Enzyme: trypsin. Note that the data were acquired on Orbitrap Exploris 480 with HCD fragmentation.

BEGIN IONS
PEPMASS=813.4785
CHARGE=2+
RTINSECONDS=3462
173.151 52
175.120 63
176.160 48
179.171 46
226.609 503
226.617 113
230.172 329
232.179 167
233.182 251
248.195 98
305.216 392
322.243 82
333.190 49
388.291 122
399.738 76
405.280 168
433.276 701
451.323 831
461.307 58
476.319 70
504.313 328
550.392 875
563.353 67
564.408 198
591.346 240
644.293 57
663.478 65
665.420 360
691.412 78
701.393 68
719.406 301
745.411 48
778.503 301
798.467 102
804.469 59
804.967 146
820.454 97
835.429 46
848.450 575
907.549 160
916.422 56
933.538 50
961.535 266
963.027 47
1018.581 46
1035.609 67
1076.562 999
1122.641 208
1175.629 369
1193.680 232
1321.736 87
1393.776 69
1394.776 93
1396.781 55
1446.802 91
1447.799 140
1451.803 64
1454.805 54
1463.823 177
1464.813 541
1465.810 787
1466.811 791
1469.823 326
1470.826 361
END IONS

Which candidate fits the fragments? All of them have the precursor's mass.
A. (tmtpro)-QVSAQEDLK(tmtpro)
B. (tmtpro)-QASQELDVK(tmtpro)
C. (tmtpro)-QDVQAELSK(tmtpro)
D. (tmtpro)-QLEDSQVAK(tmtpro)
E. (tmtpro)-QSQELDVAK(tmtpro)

B = (tmtpro)-QASQELDVK(tmtpro).

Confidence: very strong, 99%
Interpreted peaks: 1076.562 [b7]; 550.392 [y2]; 451.323 [y1]; 433.276 [b1]; 848.450 [b5]; 305.216 [intact tag]; 1175.629 [b8]; 665.420 [y3]; 504.313 [b2]; 778.503 [y4]; 719.406 [b4]; 961.535 [b6]; 591.346 [b3]; 1193.680 [y8]; 1122.641 [y7]; 405.280 [a1]; 907.549 [y5]; 804.967 [parent-NH3²⁺]; 820.454 [a5]; 691.412 [a4]; 476.319 [a2]; 701.393 [b4-H2O]; 1035.609 [y6]; 563.353 [a3]; 804.469 [parent-H2O²⁺]; 933.538 [a6]; 1018.581 [y6-NH3]